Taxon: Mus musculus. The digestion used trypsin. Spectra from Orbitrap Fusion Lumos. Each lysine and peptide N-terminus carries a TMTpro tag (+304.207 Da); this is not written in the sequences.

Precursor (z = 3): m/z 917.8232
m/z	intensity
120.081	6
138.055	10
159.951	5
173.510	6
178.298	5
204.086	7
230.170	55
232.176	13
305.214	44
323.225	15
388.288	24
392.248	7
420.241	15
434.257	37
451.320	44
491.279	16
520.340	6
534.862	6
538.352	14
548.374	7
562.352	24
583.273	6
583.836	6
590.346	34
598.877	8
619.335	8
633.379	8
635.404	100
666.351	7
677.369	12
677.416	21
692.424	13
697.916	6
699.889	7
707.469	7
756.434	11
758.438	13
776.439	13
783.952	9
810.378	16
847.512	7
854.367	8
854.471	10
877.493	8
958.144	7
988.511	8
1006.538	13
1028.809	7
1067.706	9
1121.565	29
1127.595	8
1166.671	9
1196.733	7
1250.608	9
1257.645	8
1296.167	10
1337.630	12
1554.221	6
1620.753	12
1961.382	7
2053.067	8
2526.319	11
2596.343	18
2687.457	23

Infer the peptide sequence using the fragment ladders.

The precursor is at m/z 917.8232, its charge is 3+, and its neutral mass is 2750.448 Da.

y ladder from the C-terminus, baseline water + proton = 19.018:
y1 451.320: +432.302 = K(+304.21)
y2 538.352: +87.032 = S
y3 635.404: +97.052 = P
y4 1067.706: +432.302 = K(+304.21)
Remainder from the last y ion to MH+: 1683.75 = residues not identified by this step

b series | from N-terminus | start H+ (1.007):
b1 434.257: +433.250 = E with the terminal +304.21
b2 491.279: +57.022 = G
b3 590.346: +99.067 = V
b ion 776.439: +186.093 = perhaps W, or S + V (order unknown)
b ion 877.493: +101.054 = T
b ion 1006.538: +129.045 = E
b ion 1121.565: +115.027 = D
b ion 1250.608: +129.043 = E
b ion 1337.630: +87.022 = S

Across the two ladders, b 1337.630 to the complement of y 1067.706: 347.13 = residues not identified by this step

Together the steps give EGV[gap 186.093]TEDES[gap 347.13]KPSK, with each open stretch written as its mass.

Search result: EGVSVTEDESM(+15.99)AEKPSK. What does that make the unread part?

186.093 Da is SV, whose residues add up to 186.100.
347.13 Da is M(+15.99)AE, whose residues add up to 347.115.
The peptide's calculated mass is 2750.447 Da.

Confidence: 99%
Annotated peaks:
ion	m/z
tag ion	305.21
b1	434.26
y1	451.32
b2	491.28
y2-H2O	520.34
y2	538.35
a3	562.35
b3	590.35
y5^2	598.88
y3	635.40
b5-H2O	758.44
b5	776.44
b6	877.49
y12^2	988.51
b7	1006.54
y4	1067.71
b8	1121.57
b9	1250.61
b10	1337.63
b13-CH4SO	1620.75
b14-CH4SO	2053.07